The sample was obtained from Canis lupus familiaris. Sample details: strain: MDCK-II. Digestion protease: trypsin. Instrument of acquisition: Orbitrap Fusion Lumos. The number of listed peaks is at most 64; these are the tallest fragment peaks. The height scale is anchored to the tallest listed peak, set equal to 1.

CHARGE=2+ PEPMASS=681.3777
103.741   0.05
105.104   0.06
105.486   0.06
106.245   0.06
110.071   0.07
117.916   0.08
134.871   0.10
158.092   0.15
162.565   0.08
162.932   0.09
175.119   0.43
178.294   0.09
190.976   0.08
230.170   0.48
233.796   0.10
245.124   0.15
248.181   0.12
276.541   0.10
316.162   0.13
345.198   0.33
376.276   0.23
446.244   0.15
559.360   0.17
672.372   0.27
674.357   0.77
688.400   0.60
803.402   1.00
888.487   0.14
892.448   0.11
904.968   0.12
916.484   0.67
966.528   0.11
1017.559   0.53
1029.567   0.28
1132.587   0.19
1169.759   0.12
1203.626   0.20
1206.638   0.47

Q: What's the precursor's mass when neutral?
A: 1360.741 Da, where the mass equals 2 times (m/z − 1.00728).

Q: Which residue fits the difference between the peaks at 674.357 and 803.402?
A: Measured gap 129.045 versus residue mass 129.043: a match to glutamate (E).

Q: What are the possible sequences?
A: [TMT6plex]-DTLDEILASR, probability 0.99

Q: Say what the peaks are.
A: y(1)-NH3 158.092; y(1) 175.119; cleaved tag 230.170; y(2)-NH3 245.124; y(3)-NH3 316.162; b(1) 345.198; b(2) 446.244; y(5) 559.360; prec-H2O^2 672.372; b(4) 674.357; y(6) 688.400; b(5) 803.402; a(6) 888.487; b(6) 916.484; y(9) 1017.559; b(7) 1029.567

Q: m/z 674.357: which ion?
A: You are looking at b(4) at m/z 674.357, which corresponds to the first 4 residues (DTLD), charge 1+.

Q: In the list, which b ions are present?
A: b1, b2, b4, b5, b6 and b7.